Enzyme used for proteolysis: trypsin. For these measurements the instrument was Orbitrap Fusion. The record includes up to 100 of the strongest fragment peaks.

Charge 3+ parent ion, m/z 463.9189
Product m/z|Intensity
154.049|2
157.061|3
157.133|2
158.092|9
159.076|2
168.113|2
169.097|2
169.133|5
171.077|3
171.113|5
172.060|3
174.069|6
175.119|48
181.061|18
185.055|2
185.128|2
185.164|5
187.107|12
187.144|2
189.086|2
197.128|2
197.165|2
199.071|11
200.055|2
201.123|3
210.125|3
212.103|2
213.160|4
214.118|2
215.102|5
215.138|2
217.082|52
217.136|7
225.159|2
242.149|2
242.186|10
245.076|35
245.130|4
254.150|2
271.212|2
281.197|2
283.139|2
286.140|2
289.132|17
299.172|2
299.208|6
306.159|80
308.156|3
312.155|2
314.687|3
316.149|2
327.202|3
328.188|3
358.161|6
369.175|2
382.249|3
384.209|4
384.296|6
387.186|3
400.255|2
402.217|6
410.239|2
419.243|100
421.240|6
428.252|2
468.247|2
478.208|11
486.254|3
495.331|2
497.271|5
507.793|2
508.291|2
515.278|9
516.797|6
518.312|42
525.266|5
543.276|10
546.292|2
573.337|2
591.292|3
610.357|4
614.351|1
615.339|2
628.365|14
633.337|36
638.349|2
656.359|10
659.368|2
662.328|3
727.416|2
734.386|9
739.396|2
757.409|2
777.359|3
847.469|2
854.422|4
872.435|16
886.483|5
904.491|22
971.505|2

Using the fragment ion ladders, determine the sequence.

The uncharged mass of the precursor at m/z 463.9189 (3+) is 1388.735 Da.

With water plus a proton (19.018) as the starting point, the y ladder from the C-terminus reads:
y1 175.119: +156.101 = R
y2 306.159: +131.040 = M
y3 419.243: +113.084 = L/I
y4 518.312: +99.069 = V
y5 633.337: +115.025 = D
y6 734.386: +101.049 = T
y7 847.469: +113.083 = L/I
y8 904.491: +57.022 = G
From the last y ion to the intact peptide (MH+): 485.25 = a gap (residues unknown)

Here is the b series, read from the N-terminus and starting from a proton (1.007):
b2 245.076: +244.069 = a gap, perhaps D + E, or M(+15.99) + P
b3 358.161: +113.085 = L/I
b4 486.254: +128.093 = K
b5 543.276: +57.022 = G
b6 656.359: +113.083 = L/I
b7 757.409: +101.050 = T
b8 872.435: +115.026 = D
b9 971.505: +99.070 = V
The whole peptide (MH+ - H2O) lies 400.23 above the last b ion, matching a gap (residues unknown)

These steps get as far as [244.069]LKGLTDVLMR, leaving the gaps open. Each L may be isoleucine.

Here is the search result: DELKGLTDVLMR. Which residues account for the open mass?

DE accounts for the 244.069 gap (calc. 244.070).
Total: 1388.733 Da calculated, 1388.735 Da from the precursor.

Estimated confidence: confident
Annotation:
175.12,y1+ +R
306.16,y2+ +M
419.24,y3+ +L
210.13,y3++
518.31,y4+ +V
633.34,y5+ +D
734.39,y6+ +T
847.47,y7+ +L
904.49,y8+ +G
516.80,y9++ +K
573.34,y10++ +L
245.08,b2+ +DE
358.16,b3+ +L
486.25,b4+ +K
543.28,b5+ +G
656.36,b6+ +L
757.41,b7+ +T
872.44,b8+ +D
971.51,b9+ +V
158.09,y1-NH3+
289.13,y2-NH3+
402.22,y3-NH3+
886.48,y8-H2O+
507.79,y9-H2O++
468.25,b4-H2O+
525.27,b5-H2O+
638.35,b6-H2O+
739.40,b7-H2O+
854.42,b8-H2O+
217.08,a2+
515.28,a5+
628.37,a6+
171.11,internal GL
185.16,internal VL-CO
187.11,internal DV-CO
187.14,internal LT-CO
197.13,internal LT-H2O
213.16,internal VL
215.10,internal DV
215.14,internal LT
217.14,internal LM-CO
242.19,internal LK
245.13,internal LM
299.21,internal LKG
316.15,internal TDV
328.19,internal DVL
387.19,internal GLTD
400.26,internal KGLT
428.25,internal ELKG
508.29,y9-H2O++ iso1